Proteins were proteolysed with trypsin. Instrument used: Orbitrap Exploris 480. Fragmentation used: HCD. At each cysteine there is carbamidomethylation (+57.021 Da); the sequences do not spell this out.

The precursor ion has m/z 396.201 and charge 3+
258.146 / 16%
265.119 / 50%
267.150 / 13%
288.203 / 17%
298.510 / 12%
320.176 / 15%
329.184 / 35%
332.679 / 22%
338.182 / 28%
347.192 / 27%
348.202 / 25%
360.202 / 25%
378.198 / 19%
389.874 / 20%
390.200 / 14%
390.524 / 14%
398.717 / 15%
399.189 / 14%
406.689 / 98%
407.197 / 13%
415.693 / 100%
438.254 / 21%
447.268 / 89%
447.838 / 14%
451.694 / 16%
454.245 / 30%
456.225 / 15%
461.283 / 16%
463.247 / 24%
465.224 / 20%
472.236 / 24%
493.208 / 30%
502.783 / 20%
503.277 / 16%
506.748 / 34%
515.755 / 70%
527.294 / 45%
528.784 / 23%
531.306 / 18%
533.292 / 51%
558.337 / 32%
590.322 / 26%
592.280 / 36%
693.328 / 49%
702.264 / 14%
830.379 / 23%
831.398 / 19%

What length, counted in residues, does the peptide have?
Number of residues: 11.

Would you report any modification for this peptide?
No reportable modification.

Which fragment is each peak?
y7 2+ (415.693) | y7-H2O 2+ (406.689) | y9 2+ (515.755) | y6 (693.328) | y5 (592.280) | y9-H2O 2+ (506.748) | y4 (493.208) | internal-TVH (338.182) | y7 (830.379) | y8 2+ (465.224) | b3 (258.146) | b9 2+ (456.225) | precursor-H2O 3+ (390.200) | precursor-NH3 3+ (390.524)

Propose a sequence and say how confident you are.
GVTVHTVGCEK - almost certain

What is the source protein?
GTP pyrophosphokinase (relA, O52177), residues 650 to 660; the same sequence is also encoded elsewhere (other genes: 2).

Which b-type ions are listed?
b3 and b9.

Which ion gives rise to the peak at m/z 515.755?
The peak at m/z 515.755 is the ion y9 2+, which here means the last 9 residues (TVHTVGCEK), charge 2+.

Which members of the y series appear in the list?
y4, y5, y6, y7, y8 and y9.